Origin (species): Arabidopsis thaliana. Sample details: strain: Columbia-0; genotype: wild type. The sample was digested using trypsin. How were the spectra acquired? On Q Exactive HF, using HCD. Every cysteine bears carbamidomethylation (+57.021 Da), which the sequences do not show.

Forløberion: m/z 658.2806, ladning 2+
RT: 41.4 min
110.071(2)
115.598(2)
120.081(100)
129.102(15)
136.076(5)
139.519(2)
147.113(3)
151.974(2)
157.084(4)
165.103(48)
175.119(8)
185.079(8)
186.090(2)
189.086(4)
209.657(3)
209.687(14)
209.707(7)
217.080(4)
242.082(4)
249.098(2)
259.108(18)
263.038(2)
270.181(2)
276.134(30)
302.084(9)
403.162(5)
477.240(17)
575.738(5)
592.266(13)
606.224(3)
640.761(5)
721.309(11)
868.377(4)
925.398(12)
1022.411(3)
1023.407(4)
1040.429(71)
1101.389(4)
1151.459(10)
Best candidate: FQDGFEDSNTR 0.99
Modified residues: none
Bond coverage: 7 of 10
Measured neutral mass: 1314.547 Da
Order not shown by the fragments: F1-Q2, S8-T10
Peaks accounted for: {"imm F": 120.081, "y9": 1040.429, "b2": 276.134, "b2-NH3": 259.108, "y4": 477.240, "y5": 592.266, "y8": 925.398, "y6": 721.309, "y10-NH3": 1151.459, "y1": 175.119, "y10-H2O²⁺": 575.738, "y7": 868.377, "y9-NH3": 1023.407, "y9-H2O": 1022.411}